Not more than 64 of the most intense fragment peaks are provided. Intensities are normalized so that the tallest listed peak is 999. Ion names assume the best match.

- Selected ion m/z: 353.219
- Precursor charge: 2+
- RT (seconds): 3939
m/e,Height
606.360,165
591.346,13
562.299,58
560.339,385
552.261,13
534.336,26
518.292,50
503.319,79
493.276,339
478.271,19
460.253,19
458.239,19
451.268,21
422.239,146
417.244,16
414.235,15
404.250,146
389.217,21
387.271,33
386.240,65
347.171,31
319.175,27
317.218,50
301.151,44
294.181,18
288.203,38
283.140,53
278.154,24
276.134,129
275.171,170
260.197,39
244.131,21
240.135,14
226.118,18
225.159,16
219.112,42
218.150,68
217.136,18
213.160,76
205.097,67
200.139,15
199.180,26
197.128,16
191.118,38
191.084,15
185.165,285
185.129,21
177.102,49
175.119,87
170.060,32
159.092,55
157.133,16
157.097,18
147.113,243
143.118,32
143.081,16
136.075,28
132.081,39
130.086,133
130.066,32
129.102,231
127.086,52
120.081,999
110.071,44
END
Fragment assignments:
- 120.08: imm(F)
- 129.10: y_1-H2O
- 130.09: y_1-NH3
- 147.11: y_1
- 157.13: internal LA-CO
- 185.13: internal LA
- 185.17: a_2
- 191.12: internal AF-CO
- 200.14: y_2-H2O
- 213.16: b_2
- 218.15: y_2
- 219.11: internal AF
- 275.17: y_3
- 276.13: internal AFG
- 347.17: internal AFGA
- 389.22: internal LAFG
- 422.24: y_4
- 493.28: y_5
- 606.36: y_6
Peptide: VLAFGAK
Assignment confidence: fairly high, 90%
PTMs: none; Theoretical neutral mass: 704.4221 Da; Matched intensity: 62%; Bond coverage: 6 of 6; Order not fixed by the main ion series: none
Likely interfering peptide: FGVSGIK/2 at m/z 354.21, with b_2 205.10, y_2 260.20, y_3 317.22, y_4 404.25, y_5 503.32, y_6 560.34

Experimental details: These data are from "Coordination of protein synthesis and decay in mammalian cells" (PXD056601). The material is from Mus musculus. The peptides come from proteins digested with trypsin. Note that the data were acquired on Orbitrap Exploris 480 with HCD fragmentation.